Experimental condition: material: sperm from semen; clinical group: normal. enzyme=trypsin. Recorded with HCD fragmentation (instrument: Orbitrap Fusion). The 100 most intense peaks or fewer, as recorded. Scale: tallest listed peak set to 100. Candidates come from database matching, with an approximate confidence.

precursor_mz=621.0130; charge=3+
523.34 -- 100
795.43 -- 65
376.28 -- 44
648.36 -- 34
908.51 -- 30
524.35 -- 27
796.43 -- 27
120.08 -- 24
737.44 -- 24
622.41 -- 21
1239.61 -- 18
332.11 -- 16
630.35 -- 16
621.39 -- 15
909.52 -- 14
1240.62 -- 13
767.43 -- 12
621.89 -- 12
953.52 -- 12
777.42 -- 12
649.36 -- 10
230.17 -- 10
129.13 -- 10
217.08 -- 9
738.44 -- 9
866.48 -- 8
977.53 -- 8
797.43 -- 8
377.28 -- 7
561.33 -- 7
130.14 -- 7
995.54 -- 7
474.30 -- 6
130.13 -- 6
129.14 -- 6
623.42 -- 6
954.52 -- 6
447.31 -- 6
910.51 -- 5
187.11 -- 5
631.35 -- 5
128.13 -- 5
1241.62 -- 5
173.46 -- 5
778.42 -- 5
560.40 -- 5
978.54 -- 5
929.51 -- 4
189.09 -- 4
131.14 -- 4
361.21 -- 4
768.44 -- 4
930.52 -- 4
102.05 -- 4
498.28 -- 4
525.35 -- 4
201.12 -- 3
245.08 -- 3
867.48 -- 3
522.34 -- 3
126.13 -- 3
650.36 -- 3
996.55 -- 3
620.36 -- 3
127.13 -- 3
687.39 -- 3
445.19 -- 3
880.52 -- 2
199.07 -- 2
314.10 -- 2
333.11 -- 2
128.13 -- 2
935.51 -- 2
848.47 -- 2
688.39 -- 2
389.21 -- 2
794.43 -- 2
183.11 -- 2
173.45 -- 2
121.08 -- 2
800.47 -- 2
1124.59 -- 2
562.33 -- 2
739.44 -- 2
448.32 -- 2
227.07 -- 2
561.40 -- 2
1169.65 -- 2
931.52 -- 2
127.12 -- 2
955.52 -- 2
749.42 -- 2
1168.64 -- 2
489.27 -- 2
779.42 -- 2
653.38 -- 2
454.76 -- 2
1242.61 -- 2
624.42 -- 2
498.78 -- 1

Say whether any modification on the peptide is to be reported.
The answer is yes: a TMT 6/10/11-plex tag on the N-terminus and a TMT 6/10/11-plex tag on K12.

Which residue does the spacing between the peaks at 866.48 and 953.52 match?
Subtraction gives 87.04, which matches the residue mass of serine (S) (87.03).

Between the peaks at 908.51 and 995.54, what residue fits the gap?
A difference of 87.03 is observed; it matches serine (S), residue mass 87.03.

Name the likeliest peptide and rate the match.
1) (+229.16)-MLSSFLSEDVFK(+229.16) | 99%

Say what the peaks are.
y2 523.34
b5 795.43
y1 376.28
b4 648.36
b6 908.51
y2 13C 524.35
b5 13C 796.43
imm. F 120.08
y4 737.44
b9 1239.61
int. SED 332.11
b4-H2O 630.35
b6 13C 909.52
b9 13C 1240.62
a5 767.43
y6 953.52
b5-H2O 777.42
b4 13C 649.36
whole tag 230.17
reporter ion 129.13
int. SE 217.08
y4 13C 738.44
y5 866.48
b7-H2O 977.53
b5 13C2 797.43
y1 13C 377.28
b3 561.33
reporter ion 130.14
b7 995.54
b2 474.30
reporter ion 130.13
reporter ion 129.14
y6 13C 954.52
b6 13C2 910.51
b4-H2O 13C 631.35
reporter ion 128.13
b9 13C2 1241.62
b5-H2O 13C 778.42
b7-H2O 13C 978.54
int. SE-CO 189.09
reporter ion 131.14
b1 361.21
a5 13C 768.44
imm. E 102.05
y2 13C2 525.35
int. LS 201.12
int. ED 245.08
y5 13C 867.48
reporter ion 126.13
b4 13C2 650.36
b7 13C 996.55
a4 620.36
reporter ion 127.13
int. LSED 445.19
a6 880.52
int. SE-H2O 199.07
int. SED-H2O 314.10
int. SED 13C 333.11
reporter ion 128.13
y6-H2O 935.51
y5-H2O 848.47
int. LS-H2O 183.11
imm. F 13C 121.08
b8 1124.59
b3 13C 562.33
y4 13C2 739.44
int. ED-H2O 227.07
reporter ion 127.12
y6 13C2 955.52
b5-H2O 13C2 779.42
b9 13C3 1242.61